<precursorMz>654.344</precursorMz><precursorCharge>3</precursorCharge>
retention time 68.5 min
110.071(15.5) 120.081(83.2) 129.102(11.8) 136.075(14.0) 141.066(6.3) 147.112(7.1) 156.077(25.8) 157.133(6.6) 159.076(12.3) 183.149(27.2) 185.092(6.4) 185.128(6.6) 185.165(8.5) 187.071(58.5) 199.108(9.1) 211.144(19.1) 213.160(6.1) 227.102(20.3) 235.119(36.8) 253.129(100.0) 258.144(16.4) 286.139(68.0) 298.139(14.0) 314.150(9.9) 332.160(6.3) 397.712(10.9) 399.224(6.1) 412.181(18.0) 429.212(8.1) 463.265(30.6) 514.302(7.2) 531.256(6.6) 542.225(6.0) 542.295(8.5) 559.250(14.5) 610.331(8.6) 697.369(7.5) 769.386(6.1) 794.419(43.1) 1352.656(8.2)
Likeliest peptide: GEVLPLPEANFPSFPLPH
P(correct): 0.99
Modifications: none
Chemical formula: C94H137N21O25
Calculated monoisotopic mass: 1960.0094 Da
Matched intensity: 90%
Cleavages seen: 10 of 17
Species: Homo sapiens
Measured neutral mass: 1960.010 Da
Peptide ends: one end was not made by the enzyme
Order not fixed by the main ion series: G1-E2, P5-L6, P7-F11, P15-L16
Ion assignments: y1+ (156.077), y2+ (253.129), y4+ (463.265), y5+ (610.331), y6+ (697.369), y7+ (794.419), y7++ (397.712), y12+ (1352.656), b2+ (187.071), b3+ (286.139), b4+ (399.224), y2-H2O+ (235.119), a2+ (159.076), a3+ (258.144), internal LP-CO (183.149), internal PS (185.092), internal VL-CO (185.165), internal PE-CO (199.108), internal LP (211.144), internal VL (213.160), internal PE (227.102), internal PEA (298.139), internal FPS-H2O (314.150), internal FPS (332.160), internal PEAN (412.181), internal PSFP (429.212), internal PSFPL (542.295), internal PEANF (559.250), Imm-H (110.071), Imm-F (120.081)

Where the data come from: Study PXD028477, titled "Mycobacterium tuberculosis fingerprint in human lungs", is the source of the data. The study covers Homo sapiens and Mycobacterium tuberculosis H37Rv. The proteins underwent trypsin digestion. Measurements were performed with Q Exactive HF-X as the instrument.